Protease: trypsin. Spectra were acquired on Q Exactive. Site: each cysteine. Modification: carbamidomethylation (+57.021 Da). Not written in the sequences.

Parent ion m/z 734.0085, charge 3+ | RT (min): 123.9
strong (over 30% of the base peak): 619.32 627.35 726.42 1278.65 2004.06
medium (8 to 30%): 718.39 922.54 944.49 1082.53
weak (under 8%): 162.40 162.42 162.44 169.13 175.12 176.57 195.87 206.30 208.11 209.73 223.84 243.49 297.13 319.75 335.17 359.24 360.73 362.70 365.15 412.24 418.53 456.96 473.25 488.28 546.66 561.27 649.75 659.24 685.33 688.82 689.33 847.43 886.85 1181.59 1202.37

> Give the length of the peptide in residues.
The peptide has 18 residues.

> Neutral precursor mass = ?
The neutral mass is 2199.004 Da, from (m/z − 1.00728) × 3.

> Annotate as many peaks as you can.
726.42	b_6
627.35	b_5
619.32	y_5
718.39	y_6
922.54	b_8
944.49	y_8
488.28	y_4
175.12	y_1
688.82	y_12-H3PO4(2+)
359.24	y_3
412.24	b_7(2+)

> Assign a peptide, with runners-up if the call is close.
LLREDVPVS(+79.97)S(+79.97)PEVMEAIR
Conf.: 99%

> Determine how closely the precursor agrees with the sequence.
The deviation from the calculated m/z of 734.0089 is -0.5 ppm.